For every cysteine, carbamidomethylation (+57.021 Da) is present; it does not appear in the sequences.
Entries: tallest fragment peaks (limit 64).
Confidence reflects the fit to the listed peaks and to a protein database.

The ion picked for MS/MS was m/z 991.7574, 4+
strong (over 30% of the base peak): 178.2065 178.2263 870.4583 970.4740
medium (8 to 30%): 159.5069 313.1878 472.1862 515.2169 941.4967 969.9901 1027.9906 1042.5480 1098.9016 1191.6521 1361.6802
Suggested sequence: ALQYEYASK[GG]GIFVQSLIPFYVATSMTAPSNFLHR - 60%
Observed mass: 3963.000 Da
Peak assignments: 313.1878 [b(3)] | 870.4583 [y(7)] | 941.4967 [y(8)] | 969.9901 [y(17)^2] | 1042.5480 [y(9)] | 1361.6802 [y(12)]

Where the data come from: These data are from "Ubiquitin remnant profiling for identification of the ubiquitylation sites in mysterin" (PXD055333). In terms of species, the sample is from Homo sapiens. Experimental condition: strain: HEK293T; material: cells; genotype: mysterin RING finger and RZ finger mutant (H4014N/H4509A) overexpression; extract: K-ε-GG ubiquitin remnant peptide enrichment. Proteolysis: trypsin. The spectra come from Orbitrap Fusion Lumos, and fragmentation was by HCD.